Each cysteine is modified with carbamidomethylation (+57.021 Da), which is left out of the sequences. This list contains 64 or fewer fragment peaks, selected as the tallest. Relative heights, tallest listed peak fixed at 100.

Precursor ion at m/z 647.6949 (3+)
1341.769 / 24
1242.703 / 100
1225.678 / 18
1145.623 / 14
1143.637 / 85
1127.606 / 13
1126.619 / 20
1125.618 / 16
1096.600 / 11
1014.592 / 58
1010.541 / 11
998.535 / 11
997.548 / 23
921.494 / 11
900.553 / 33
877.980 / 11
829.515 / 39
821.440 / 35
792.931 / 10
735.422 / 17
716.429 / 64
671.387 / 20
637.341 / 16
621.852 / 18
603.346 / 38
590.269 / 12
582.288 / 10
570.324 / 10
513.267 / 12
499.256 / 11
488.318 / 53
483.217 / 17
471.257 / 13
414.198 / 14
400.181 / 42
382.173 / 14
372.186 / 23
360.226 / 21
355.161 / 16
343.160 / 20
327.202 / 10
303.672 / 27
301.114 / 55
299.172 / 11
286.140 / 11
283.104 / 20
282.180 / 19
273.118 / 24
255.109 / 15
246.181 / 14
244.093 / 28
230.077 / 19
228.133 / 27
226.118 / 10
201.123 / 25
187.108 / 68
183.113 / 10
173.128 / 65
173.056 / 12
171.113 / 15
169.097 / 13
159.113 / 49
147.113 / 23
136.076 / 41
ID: VSIGDGAVVENAILDKNVK
Posterior probability: 99%
Modifications: none
Calculated monoisotopic mass: 1940.0579 Da
Mass error: +2.6 ppm
Matched intensity: 76%
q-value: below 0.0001
Organism: Streptococcus mutans
Order not fixed by the main ion series: G6-A7
Ions assigned: y1 +K at 147.113, y2 +V at 246.181, y3 +N at 360.226, y4 +K at 488.318, y5 +D at 603.346, y6 +L at 716.429, y7 +I at 829.515, y8 +A at 900.553, y9 +N at 1014.592, y10 +E at 1143.637, y11 +V at 1242.703, y11²⁺ at 621.852, y12 +V at 1341.769, y12²⁺ at 671.387, y14²⁺ +GA at 735.422, y15²⁺ +D at 792.931, y16²⁺ +G at 821.440, y17²⁺ +I at 877.980, y18²⁺ +S at 921.494, b2 +VS at 187.108, y10-H2O at 1125.618, y10-NH3 at 1126.619, y11-NH3 at 1225.678, b2-H2O at 169.097, b3-H2O at 282.180, b7-H2O at 582.288, a2 at 159.113, int. IG at 171.113, int. GD at 173.056, int. SI-CO at 173.128, int. SI-H2O at 183.113, int. SI at 201.123, int. GAV at 228.133, int. GDG at 230.077, int. EN at 244.093, int. IGD at 286.140, int. NAI at 299.172, int. GDGA at 301.114, int. GAVV at 327.202, int. VEN at 343.160, int. VENA at 414.198, int. LDKN at 471.257

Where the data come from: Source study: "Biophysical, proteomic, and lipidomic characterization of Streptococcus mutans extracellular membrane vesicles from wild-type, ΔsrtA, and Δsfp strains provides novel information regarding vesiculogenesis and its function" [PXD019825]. The sample is from Streptococcus mutans serotype C. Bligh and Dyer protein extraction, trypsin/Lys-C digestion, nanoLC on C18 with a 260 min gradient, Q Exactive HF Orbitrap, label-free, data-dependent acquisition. Conditions of this sample: material: cytoplasmic membrane; medium: Terleckyj defined medium; genotype: wild type. Enzymatic digestion was performed using trypsin. The instrument in this experiment was Q Exactive HF.